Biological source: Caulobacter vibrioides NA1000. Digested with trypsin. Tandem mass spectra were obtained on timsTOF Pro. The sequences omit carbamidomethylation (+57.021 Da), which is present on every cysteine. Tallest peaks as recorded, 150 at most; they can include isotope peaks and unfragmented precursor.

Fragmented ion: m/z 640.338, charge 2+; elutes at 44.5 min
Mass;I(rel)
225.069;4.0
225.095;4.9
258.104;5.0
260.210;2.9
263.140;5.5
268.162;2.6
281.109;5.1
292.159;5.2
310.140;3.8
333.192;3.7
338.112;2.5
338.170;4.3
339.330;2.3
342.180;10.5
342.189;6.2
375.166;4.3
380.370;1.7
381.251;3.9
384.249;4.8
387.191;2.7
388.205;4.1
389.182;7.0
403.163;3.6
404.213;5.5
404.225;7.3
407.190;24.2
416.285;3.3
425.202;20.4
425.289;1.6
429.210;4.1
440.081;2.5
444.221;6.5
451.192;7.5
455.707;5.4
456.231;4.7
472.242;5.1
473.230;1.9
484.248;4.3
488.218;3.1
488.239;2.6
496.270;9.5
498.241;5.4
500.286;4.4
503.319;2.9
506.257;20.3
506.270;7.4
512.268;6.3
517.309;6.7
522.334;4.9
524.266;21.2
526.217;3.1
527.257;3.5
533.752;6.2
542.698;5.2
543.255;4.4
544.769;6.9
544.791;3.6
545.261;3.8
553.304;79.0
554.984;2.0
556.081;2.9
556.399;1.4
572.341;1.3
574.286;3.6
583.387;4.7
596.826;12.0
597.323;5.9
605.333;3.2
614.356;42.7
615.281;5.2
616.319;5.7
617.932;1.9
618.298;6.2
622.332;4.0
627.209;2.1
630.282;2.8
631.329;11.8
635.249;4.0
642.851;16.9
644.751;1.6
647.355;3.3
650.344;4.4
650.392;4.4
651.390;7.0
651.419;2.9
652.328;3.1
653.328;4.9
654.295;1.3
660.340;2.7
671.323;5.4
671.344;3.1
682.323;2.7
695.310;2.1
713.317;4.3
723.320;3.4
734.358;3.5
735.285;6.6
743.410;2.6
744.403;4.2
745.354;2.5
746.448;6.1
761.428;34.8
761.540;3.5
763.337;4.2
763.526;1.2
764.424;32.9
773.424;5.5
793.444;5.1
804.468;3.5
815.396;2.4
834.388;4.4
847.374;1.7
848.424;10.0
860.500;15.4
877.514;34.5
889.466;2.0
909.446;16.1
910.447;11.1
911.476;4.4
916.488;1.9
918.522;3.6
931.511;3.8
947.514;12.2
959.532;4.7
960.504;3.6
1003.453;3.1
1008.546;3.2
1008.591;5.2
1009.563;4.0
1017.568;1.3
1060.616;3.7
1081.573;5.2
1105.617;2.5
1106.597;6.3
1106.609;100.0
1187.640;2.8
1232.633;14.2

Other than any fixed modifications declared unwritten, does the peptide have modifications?
Negative.

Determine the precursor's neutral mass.
Taking the proton mass 1.00728 off the m/z and then multiplying by 2 gives 1278.661 Da.

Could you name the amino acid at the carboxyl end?
K (lysine).

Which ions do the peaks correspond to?
416.285	y4
503.319	y5 +S
650.392	y6 +F
764.424	y7 +N
877.514	y8 +L
1008.546	y9 +M
1105.617	y10 +P
553.304	y10(2+)
596.826	y11(2+) +S
403.163	b4
630.282	b6 +LN
860.500	y8-NH3
496.270	y9-NH3(2+)
544.791	y10-NH3(2+)
498.241	b5-H2O
847.374	b8-NH3
1003.453	b10-NH3
375.166	a4
631.329	prec-H2O(2+)
342.180	internal-PML
597.323	y11(2+) M+1

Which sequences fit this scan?
- SSPMLNFSGVIK: very strong, 99%